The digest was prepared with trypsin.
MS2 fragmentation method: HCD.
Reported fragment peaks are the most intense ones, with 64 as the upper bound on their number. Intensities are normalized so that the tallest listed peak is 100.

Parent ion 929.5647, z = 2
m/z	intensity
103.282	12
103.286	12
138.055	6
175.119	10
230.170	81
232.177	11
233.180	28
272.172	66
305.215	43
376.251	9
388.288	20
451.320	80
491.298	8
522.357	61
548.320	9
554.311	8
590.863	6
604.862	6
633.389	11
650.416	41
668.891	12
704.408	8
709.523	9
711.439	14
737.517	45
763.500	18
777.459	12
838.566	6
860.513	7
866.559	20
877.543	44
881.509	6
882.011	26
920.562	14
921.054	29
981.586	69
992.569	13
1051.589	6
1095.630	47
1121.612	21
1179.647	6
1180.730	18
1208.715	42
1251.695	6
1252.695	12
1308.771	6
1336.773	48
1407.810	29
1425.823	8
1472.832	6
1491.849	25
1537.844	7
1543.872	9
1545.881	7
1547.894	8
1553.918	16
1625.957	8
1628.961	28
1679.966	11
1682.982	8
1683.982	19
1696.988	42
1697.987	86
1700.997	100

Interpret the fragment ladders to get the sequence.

Charge 2+ and m/z 929.5647 put the neutral mass of the precursor at 1857.115 Da.

We read the y series from the C-terminus, starting from water plus a proton (19.018):
y1 451.320: +432.302 = K(+304.21)
y2 522.357: +71.037 = A
y3 650.416: +128.059 = Q
y4 763.500: +113.084 = L/I
y5 877.543: +114.043 = N
y6 992.569: +115.026 = D
y7 1121.612: +129.043 = E
Remaining mass between the last y ion and MH+: 736.51 = K(+304.21) with the terminal +304.21

The b series goes from the N-terminus, and its starting value is a proton (1.007):
b1 737.517: +736.510 = K(+304.21) with the terminal +304.21
b2 866.559: +129.042 = E
b3 981.586: +115.027 = D
b4 1095.630: +114.044 = N
b5 1208.715: +113.085 = L/I
b6 1336.773: +128.058 = Q
b7 1407.810: +71.037 = A
Whole peptide (MH+, less water) minus the last b ion: 432.30 = K(+304.21)

[TMTpro]-K[TMTpro]EDNIQAK[TMTpro] matches; calculated mass 1857.114 Da. Note that the steps do not separate L from I.

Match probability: 99%
Labelled peaks: cleaved tag at 305.215, y1 at 451.320, y2 at 522.357, b4²⁺ at 548.320, b5²⁺ at 604.862, y3-NH3 at 633.389, y3 at 650.416, b6²⁺ at 668.891, b7²⁺ at 704.408, a1 at 709.523, b1 at 737.517, y4 at 763.500, a2 at 838.566, y5-NH3 at 860.513, b2 at 866.559, y5 at 877.543, precursor-H2O²⁺ at 920.562, precursor-NH3²⁺ at 921.054, b3 at 981.586, y6 at 992.569, b4 at 1095.630, y7 at 1121.612, b5 at 1208.715, a6 at 1308.771, b6 at 1336.773, b7 at 1407.810